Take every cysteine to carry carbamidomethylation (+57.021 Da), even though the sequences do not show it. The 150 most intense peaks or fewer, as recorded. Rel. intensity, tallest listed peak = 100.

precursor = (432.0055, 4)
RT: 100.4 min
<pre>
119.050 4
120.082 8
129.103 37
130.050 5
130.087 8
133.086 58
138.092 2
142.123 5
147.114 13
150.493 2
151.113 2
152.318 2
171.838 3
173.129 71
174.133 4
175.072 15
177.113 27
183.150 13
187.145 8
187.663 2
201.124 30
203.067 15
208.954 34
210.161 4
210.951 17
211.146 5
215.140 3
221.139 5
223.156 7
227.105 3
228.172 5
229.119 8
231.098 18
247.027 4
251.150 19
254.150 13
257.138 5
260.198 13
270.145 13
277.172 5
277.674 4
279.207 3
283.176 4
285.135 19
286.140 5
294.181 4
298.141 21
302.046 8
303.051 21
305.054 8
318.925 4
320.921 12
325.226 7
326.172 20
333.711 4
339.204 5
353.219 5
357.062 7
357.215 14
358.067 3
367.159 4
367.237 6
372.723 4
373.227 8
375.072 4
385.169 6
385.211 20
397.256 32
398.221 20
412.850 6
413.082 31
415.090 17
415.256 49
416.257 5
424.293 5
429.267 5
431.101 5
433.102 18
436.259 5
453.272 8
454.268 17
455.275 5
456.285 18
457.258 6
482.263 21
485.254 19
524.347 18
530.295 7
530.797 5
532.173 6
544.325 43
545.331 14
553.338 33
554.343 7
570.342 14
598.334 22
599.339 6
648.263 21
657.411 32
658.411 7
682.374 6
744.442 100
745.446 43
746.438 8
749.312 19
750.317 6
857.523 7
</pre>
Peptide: VKVEPLDSLSLFHLK 0.98
Modified residues: none; Chemical formula: C81H133N19O22; Protein match: Methylcytosine dioxygenase TET1 (TET1, Q8NFU7)
Fragment matches:
imm F	120.082
y1-18	129.103
y1-17	130.087
y1	147.114
b2-18	210.161
b2-17	211.146
b2	228.172
y2	260.198
b5^2+	277.172
internal VEP	326.172
b6^2+	333.711
internal KVE-18	339.204
internal KVE	357.215
y6^2+	372.723
y3	397.256
internal LFH	398.221
y7^2+	429.267
internal KVEP	454.268
internal KVEP isotope	455.275
b4	456.285
internal SLFH	485.254
y9^2+	530.295
y9^2+ isotope	530.797
y4	544.325
y4 isotope	545.331
b5	553.338
b5 isotope	554.343
y5	657.411
y5 isotope	658.411
y6	744.442
y6 isotope	745.446
y7	857.523

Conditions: Source species: Homo sapiens. Sample details: treatment: SP1 motif DNA; method: label-free; reduction/alkylation: TCEP and MMTS. Digestion of the proteins employed trypsin. Fragmentation used: HCD.